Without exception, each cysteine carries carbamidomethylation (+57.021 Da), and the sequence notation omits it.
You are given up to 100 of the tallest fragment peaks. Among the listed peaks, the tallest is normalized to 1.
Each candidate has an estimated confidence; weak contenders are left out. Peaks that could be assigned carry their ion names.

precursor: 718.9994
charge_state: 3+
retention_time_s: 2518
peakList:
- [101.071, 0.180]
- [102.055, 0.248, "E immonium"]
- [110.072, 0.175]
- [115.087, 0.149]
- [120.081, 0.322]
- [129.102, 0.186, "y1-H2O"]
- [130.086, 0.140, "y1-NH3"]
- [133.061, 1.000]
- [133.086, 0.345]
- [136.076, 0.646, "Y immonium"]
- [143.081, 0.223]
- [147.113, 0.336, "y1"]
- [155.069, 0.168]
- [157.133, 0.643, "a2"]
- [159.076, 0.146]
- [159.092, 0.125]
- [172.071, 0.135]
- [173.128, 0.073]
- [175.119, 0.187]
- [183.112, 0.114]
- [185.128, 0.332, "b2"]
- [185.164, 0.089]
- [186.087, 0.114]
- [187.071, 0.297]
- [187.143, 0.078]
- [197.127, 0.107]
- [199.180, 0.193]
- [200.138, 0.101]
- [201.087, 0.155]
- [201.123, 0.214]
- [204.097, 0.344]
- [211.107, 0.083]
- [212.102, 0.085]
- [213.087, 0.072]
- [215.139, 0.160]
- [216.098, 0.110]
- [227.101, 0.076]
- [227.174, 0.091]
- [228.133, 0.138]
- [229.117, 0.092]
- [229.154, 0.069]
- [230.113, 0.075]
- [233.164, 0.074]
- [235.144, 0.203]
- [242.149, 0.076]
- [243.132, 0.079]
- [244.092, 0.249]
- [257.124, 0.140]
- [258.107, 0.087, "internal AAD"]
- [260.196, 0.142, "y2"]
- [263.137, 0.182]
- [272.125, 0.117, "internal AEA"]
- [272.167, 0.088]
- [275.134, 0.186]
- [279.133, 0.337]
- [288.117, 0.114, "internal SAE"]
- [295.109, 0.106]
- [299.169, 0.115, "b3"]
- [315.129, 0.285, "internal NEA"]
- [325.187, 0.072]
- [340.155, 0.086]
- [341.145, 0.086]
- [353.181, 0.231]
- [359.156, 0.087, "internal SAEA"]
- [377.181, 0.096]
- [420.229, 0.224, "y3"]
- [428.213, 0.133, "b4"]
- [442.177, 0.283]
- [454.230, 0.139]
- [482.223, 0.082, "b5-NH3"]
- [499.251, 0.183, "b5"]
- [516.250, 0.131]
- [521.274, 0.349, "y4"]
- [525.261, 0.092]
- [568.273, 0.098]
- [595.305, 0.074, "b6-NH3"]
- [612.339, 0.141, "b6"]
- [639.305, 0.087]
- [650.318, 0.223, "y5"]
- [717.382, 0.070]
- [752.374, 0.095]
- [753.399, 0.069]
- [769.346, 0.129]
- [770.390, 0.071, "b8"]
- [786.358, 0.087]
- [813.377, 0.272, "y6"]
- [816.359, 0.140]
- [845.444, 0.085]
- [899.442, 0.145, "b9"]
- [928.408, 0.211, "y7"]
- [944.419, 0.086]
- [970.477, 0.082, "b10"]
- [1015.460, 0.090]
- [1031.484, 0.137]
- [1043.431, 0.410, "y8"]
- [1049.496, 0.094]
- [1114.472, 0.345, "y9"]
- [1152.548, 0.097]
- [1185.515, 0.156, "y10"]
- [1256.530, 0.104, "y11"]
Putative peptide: AINEALSAEAAADDYETCLK
ID confidence: 0.99
Other possibilities: n/a
Formula: C90H143N23O36S
Monoisotopic mass: 2153.9787 Da
Mass error: -1.1 ppm
Matched intensity: 39%
Cleavages seen: 17 of 19
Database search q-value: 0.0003
Neutral mass: 2153.976 Da
Order not shown by the fragments: A1-I2, S7-A8

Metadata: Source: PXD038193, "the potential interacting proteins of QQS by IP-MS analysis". The analysed material came from Arabidopsis thaliana. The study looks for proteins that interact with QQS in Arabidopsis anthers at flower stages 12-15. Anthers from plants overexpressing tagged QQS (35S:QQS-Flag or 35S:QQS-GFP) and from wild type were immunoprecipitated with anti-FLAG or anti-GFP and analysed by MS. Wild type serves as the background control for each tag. Conditions of this sample: material: anthers; time: flower stage 12-15; genotype: wild type; extract: anti-FLAG immunoprecipitation. Enzymatic digestion was performed using trypsin. Mass spectrometer LTQ, fragmentation HCD.